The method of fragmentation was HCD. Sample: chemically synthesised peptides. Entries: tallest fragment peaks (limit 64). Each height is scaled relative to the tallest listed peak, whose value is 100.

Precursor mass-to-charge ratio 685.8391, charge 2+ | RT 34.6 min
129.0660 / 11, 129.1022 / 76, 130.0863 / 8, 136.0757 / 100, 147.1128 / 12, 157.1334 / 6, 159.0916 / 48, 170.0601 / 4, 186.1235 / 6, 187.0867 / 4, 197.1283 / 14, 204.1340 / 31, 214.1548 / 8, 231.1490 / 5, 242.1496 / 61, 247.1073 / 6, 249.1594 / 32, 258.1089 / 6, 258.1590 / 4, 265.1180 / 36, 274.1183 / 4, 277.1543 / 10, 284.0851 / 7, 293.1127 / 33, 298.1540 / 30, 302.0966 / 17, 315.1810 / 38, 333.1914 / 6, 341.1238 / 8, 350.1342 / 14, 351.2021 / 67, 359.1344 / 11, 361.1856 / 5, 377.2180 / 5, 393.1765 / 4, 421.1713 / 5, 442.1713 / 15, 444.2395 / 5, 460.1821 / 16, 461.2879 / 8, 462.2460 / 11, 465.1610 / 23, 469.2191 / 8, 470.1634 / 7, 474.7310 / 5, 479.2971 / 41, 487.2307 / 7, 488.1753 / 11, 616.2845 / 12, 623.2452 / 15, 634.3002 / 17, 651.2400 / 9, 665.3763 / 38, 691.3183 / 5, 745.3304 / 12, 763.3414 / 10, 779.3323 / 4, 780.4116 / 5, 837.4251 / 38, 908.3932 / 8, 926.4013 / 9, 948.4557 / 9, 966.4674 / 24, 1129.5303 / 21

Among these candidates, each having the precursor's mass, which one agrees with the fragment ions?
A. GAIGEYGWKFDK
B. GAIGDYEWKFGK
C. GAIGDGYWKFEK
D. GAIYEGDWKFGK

Choice D (GAIYEGDWKFGK). b and y ions matched: 5 for A, 8 for B, 6 for C and 10 for D.

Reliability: 0.99
Annotated peaks: 136.0757 imm. Y, 129.1022 y1-H2O+, 351.2021 y3+, 242.1496 b3+, 159.0916 imm. W, 479.2971 y4+, 315.1810 int WK, 837.4251 y7+, 665.3763 y5+, 265.1180 int YE-CO, 293.1127 int YE, 249.1594 int IY-CO, 204.1340 y2+, 966.4674 y8+, 465.1610 int YEGD, 1129.5303 y9+, 302.0966 int EGD, 350.1342 int YEG, 147.1128 y1+, 359.1344 int GDW, 129.0660 b2+, 462.2460 int WKF, 488.1753 int EGDW, 277.1543 int IY, 948.4557 y8-H2O+, 461.2879 y4-H2O+, 214.1548 a3+, 130.0863 y1-NH3+, 284.0851 int EGD-H2O, 487.2307 int GDWK, 186.1235 y2-H2O+, 333.1914 y3-H2O+, 474.7310 y8-H2O++